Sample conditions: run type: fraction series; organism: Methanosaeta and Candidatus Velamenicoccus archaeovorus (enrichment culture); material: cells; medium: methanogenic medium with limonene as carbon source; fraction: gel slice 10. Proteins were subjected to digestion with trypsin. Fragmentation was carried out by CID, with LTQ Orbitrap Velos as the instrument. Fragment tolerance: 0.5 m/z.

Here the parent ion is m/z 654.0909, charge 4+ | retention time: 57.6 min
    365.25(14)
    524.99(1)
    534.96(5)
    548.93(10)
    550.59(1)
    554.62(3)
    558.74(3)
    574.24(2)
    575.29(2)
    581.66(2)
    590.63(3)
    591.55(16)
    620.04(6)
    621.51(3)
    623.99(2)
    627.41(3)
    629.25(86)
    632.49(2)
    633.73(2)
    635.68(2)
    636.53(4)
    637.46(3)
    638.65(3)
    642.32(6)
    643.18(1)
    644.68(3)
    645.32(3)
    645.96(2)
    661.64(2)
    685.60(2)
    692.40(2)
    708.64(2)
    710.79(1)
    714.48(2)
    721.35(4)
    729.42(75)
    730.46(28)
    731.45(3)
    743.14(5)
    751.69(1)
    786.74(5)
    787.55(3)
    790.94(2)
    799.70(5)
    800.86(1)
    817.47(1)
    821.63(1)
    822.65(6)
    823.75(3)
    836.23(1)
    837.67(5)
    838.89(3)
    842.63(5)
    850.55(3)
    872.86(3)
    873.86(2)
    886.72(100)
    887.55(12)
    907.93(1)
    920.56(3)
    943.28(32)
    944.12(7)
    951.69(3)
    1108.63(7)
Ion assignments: 575.29 y5, 632.49 y6 +G, 729.42 y7 +P, 365.25 y7²⁺, 842.63 y8 +I, 721.35 b13²⁺, 822.65 b15²⁺ +MA, 548.93 b15³⁺, 886.72 b16²⁺ +Q, 591.55 b16³⁺, 943.28 b17²⁺ +I, 629.25 b17³⁺, 730.46 y7 isotope
First choice: KGIDTTKNPIPFEMAQIPGPEMAK
Conf.: 90%
Not ruled out: n/a
Modifications: none
Error: +0.1 ppm
Bonds covered: 6 of 23